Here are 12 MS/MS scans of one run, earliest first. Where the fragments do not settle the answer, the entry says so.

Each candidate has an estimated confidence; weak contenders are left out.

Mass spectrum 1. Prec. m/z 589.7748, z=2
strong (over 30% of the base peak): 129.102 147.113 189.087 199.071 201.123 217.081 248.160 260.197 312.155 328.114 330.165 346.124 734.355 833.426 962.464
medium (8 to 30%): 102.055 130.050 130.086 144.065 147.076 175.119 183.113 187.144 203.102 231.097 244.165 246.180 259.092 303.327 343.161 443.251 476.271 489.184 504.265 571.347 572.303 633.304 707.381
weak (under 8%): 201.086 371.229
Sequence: no reliable match
Neutral mass: 1177.535 Da

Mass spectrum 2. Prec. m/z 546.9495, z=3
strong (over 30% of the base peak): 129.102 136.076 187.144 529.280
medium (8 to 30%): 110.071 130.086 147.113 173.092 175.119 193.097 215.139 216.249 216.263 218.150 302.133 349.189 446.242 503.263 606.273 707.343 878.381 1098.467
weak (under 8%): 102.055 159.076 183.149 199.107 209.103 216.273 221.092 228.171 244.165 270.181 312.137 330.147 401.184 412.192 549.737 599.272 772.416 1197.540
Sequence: KVTIVGYGSQGHAHAN [high, 90%]
Mods: none
Intensity explained: 28%
Neutral mass: 1637.827 Da
Marked peaks: H immonium (110.071); Y immonium (136.076); b2 (228.171); internal IVG (270.181); y4 (412.192); y11^2+ (549.737); y12^2+ (599.272); y6 (606.273); y9 (878.381); y11 (1098.467); y12 (1197.540)

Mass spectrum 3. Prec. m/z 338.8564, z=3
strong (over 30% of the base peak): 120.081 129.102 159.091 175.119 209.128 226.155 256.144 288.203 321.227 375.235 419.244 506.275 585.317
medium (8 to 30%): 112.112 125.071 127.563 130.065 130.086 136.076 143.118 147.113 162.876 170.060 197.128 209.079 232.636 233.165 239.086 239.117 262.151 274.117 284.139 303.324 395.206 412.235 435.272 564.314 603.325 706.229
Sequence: unassigned
Neutral mass: 1013.547 Da

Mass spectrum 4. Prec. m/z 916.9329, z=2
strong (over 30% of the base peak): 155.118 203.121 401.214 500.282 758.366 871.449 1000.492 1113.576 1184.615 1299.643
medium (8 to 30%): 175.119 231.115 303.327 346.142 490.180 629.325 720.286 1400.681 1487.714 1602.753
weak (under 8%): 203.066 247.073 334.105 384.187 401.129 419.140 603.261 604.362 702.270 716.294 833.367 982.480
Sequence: VMDSTDALELES[Formyl]IPER [high, 90%]
Mods: formylation on S12
Intensity explained: 86%
Neutral mass: 1831.851 Da
Marked peaks: y1 (175.119); internal DS (203.066); a2 (203.121); b2 (231.115); internal MD (247.073); internal MDS (334.105); b3 (346.142); y3-NH3 (384.187); y3 (401.214); internal DSTD (419.140); y5 (629.325); b7-H2O (702.270); b7 (720.286); y6 (758.366); b8 (833.367); y7 (871.449); y8-H2O (982.480); y8 (1000.492); y9 (1113.576); y10 (1184.615); y11 (1299.643); y12 (1400.681); y13 (1487.714); y14 (1602.753)

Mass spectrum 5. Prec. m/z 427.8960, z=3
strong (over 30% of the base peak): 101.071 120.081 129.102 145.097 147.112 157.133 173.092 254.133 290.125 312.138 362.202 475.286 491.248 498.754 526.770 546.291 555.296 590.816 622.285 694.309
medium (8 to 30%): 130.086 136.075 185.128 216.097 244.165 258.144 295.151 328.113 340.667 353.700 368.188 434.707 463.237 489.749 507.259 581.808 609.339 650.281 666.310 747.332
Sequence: TAIAIDAIISQK + a calcium ion in place of two protons (+37.947 Da) (site open) [high, 90%]
Neutral mass: 1280.666 Da
Marked peaks: Q immonium (101.071); y1-H2O (129.102); y1-NH3 (130.086); a2 (145.097); y1 (147.112); internal AI-CO (157.133); b2 (173.092); internal AI (185.128); internal SQ (216.097); y2-NH3 (258.144); y3 (362.202); y8^2+ (463.237); y4 (475.286); y9-H2O^2+ (489.749); y9^2+ (498.754); y10-H2O^2+ (546.291); y10^2+ (555.296); y11-H2O^2+ (581.808); y11^2+ (590.816); a7 (666.310); b7 (694.309)

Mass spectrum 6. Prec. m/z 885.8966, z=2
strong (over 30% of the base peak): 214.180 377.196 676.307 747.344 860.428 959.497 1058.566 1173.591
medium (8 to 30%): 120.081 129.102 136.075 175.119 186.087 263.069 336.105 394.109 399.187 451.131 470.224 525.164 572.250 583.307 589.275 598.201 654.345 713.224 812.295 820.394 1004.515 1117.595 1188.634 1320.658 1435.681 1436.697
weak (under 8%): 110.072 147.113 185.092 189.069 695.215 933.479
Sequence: GMM[Oxidation]DFDVVIASPDAMR [high, 95%]
Mods: oxidation on M3
Intensity explained: 74%
Neutral mass: 1769.779 Da
Marked peaks: F immonium (120.081); y1 (175.119); internal SP (185.092); b2 (189.069); internal M[Oxidation]D (263.069); b3 (336.105); y3 (377.196); internal MM[Oxidation]D (394.109); b4 (451.131); internal M[Oxidation]DFD (525.164); y5-NH3 (572.250); y5 (589.275); b5 (598.201); y6 (676.307); b6-H2O (695.215); b6 (713.224); y7 (747.344); b7 (812.295); y8 (860.428); y9 (959.497); y10 (1058.566); y11 (1173.591); y12 (1320.658); y13 (1435.681)

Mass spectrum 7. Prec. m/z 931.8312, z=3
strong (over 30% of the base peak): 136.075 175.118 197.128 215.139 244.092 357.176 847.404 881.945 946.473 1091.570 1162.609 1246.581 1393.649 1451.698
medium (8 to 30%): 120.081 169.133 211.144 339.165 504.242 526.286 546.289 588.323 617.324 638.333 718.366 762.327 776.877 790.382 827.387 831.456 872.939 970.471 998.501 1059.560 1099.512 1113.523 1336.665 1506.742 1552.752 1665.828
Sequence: EIPTIYKDTLTQNIAPYITDEVVR selected as M+1 [high, 90%]
Mods: none
Intensity explained: 29%
Neutral mass: 2792.472 Da (M+1 peak)
Marked peaks: Y immonium (136.075); y1 (175.118); a2 (215.139); y9^2+ (546.289); y5 (617.324); y6 (718.366); y7 (831.456); y9 (1091.570); y10 (1162.609)

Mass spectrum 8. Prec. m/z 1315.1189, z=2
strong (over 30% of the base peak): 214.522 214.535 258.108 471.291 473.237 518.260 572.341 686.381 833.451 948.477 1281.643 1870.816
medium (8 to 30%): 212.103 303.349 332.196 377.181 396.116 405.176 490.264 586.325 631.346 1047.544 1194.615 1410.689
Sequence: unassigned
Neutral mass: 2628.223 Da

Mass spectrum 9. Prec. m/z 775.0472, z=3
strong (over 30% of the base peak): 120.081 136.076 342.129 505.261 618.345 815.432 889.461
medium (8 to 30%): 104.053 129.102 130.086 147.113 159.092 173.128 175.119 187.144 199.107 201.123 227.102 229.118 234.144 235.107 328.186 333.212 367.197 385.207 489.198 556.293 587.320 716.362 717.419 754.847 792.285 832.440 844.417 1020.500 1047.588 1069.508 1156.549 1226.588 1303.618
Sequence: MKVEVEVPEDYMGDVIGDVAK [high, 90%]
Mods: none
Intensity explained: 36%
Neutral mass: 2322.120 Da
Marked peaks: M immonium (104.053); y1-H2O (129.102); y1-NH3 (130.086); Y immonium (136.076); y1 (147.113); y2-NH3 (201.123); internal VEV (328.186); internal PED (342.129); internal GDVI (385.207); b5 (587.320); b6 (716.362); y14^2+ (754.847); b7 (815.432); b10 (1156.549)

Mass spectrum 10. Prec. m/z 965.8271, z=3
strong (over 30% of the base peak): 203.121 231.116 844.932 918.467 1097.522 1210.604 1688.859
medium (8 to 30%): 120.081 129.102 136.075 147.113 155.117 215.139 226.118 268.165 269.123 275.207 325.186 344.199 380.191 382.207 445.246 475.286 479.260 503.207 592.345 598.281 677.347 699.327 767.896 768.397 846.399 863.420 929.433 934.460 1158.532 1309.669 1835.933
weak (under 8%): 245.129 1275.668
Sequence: no confident match
Neutral mass: 2894.459 Da

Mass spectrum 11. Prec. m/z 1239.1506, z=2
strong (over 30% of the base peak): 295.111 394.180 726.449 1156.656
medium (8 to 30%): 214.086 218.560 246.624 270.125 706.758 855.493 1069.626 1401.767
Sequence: FM[Oxidation]VIASTFYMLSTIEGPIQAIK selected as M+1 [high, 90%]
Mods: oxidation on M2
Intensity explained: 73%
Neutral mass: 2476.287 Da (M+1 peak)
Marked peaks: b2 (295.111); b3 (394.180); y7 (726.449); y8 (855.493); y10 (1069.626); y11 (1156.656)

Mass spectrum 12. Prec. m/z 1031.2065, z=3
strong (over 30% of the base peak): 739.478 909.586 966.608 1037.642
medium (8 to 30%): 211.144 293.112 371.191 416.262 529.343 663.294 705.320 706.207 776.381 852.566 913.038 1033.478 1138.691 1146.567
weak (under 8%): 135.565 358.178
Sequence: unknown
Neutral mass: 3090.598 Da

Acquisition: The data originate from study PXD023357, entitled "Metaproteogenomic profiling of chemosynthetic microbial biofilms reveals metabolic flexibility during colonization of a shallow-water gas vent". The sample: organism: microbial mat metagenome (Epsilon- and Gammaproteobacteria); material: filamentous microbial biofilm; setting: shallow-water marine gas vent, about 3 m depth; extract: total protein, Laemmli buffer and urea, in-gel trypsin digest; method: label-free nanoLC-MS/MS, C18, Q Exactive HF, data-dependent acquisition. Digestion protease: trypsin.